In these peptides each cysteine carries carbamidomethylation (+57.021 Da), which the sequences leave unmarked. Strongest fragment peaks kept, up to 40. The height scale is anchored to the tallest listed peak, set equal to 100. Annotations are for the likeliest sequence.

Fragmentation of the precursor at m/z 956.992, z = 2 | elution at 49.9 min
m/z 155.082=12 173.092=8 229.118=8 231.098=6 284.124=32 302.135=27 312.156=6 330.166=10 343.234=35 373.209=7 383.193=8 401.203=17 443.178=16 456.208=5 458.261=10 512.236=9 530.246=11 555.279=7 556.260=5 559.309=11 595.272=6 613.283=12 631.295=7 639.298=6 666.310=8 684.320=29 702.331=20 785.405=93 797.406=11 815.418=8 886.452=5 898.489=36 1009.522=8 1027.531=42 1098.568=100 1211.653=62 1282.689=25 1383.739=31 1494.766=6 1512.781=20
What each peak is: 155.082 b2-H2O; 173.092 b2; 229.118 int(EV); 231.098 int(TE); 284.124 b3-H2O; 302.135 b3; 312.156 int(DPV); 330.166 int(TEV); 343.234 y3; 373.209 a4; 383.193 b4-H2O; 401.203 b4; 443.178 int(PETD); 458.261 y4; 512.236 b5-H2O; 530.246 b5; 559.309 y5; 613.283 b6-H2O; 631.295 b6; 639.298 int(PETDPV); 684.320 b7-H2O; 702.331 b7; 785.405 y7; 797.406 b8-H2O; 815.418 b8; 886.452 b9; 898.489 y8; 1009.522 y9-H2O; 1027.531 y9; 1098.568 y10; 1211.653 y11; 1282.689 y12; 1383.739 y13; 1494.766 y14-H2O; 1512.781 y14
First choice: ATEVETAIAELPETDPVK
Estimated confidence: confident, 99%
Modified residues: none
Elemental formula: C83H137N19O32
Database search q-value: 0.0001
Source protein: Polyribonucleotide nucleotidyltransferase (pnp, P72659)
Location: 275-292
Organism: Synechocystis sp.
Measured neutral mass: 1911.969 Da

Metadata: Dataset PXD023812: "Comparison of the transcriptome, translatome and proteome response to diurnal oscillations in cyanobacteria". Source species: Synechocystis sp. PCC 6803 substr. GT-I. Experimental condition: strain: PCC 6803 substrain GT-I; material: cells; medium: BG-11; setting: turbidostat photobioreactor, artificial day-night light regime, 7% CO2. Cleaved with trypsin. Which instrument and fragmentation? Q Exactive HF and HCD.